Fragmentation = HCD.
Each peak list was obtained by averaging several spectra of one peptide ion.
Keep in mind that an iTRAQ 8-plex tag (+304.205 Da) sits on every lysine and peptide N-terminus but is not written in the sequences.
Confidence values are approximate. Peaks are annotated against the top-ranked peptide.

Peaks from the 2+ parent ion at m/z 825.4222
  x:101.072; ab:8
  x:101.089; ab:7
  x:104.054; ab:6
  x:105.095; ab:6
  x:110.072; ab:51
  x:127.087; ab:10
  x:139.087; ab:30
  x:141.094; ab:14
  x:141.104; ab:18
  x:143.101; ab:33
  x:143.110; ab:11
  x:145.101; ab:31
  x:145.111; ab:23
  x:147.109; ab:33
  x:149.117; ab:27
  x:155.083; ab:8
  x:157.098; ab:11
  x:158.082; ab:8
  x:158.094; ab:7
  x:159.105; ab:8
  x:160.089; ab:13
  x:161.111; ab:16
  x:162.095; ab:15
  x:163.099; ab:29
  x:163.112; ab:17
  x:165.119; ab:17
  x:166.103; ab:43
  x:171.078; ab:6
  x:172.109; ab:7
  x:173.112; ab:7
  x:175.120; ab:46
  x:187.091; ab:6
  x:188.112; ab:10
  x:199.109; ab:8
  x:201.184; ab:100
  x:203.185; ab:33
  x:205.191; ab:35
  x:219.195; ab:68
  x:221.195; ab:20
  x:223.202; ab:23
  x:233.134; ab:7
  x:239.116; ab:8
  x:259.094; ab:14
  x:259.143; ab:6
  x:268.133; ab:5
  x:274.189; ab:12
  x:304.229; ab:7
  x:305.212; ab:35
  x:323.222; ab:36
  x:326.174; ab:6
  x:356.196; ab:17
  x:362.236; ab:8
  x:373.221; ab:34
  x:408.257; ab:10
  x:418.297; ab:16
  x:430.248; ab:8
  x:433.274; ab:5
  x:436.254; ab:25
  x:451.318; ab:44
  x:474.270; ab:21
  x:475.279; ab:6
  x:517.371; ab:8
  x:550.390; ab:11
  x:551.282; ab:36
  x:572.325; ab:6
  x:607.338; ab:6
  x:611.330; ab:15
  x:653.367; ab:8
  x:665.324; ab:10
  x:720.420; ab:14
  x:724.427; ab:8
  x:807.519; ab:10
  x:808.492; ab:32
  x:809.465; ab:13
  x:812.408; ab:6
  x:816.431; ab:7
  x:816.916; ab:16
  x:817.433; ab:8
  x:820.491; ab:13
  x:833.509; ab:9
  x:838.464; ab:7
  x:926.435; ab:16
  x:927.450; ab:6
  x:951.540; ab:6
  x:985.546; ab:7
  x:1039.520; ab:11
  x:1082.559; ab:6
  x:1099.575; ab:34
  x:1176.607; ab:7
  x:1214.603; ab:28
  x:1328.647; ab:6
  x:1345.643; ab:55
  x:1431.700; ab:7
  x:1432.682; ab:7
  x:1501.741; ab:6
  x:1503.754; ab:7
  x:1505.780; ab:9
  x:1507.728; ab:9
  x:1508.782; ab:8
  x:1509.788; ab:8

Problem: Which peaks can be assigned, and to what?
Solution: y1 +R = 175.12; y3 +PT = 373.22; y4 +T = 474.27; y5 +H = 611.33; y6 +L = 724.43; y7 +N = 838.46; y8 +F = 985.55; y9 +N = 1099.58; y10 +N(deam) = 1214.60; b1 +M = 436.25; b2 +N(deam) = 551.28; b3 +N = 665.32; b4 +F = 812.41; b5 +N = 926.44; b6 +L = 1039.52; b7 +H = 1176.61; y1-NH3 = 158.09; y2-NH3 = 259.14; y3-NH3 = 356.20; y9-NH3 = 1082.56; a1 = 408.26; parent-H2O++ = 816.43; parent-NH3++ = 816.92; imm M = 104.05; imm H = 110.07; tag ion = 305.21; y4 isotope = 475.28; b5 isotope = 927.45

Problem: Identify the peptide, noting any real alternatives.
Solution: MN(deam)NFNLHTPTR
ID confidence: 0.99

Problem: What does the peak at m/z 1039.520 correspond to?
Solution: The peak at m/z 1039.520 belongs to b6, i.e. the first 6 residues (MNNFNL), charge 1+.

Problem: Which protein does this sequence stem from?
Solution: NADPH-dependent aldehyde reductase YqhD (yqhD, Q46856), residues 1 to 11.

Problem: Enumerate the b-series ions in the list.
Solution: b1, b2, b3, b4, b5, b6 and b7.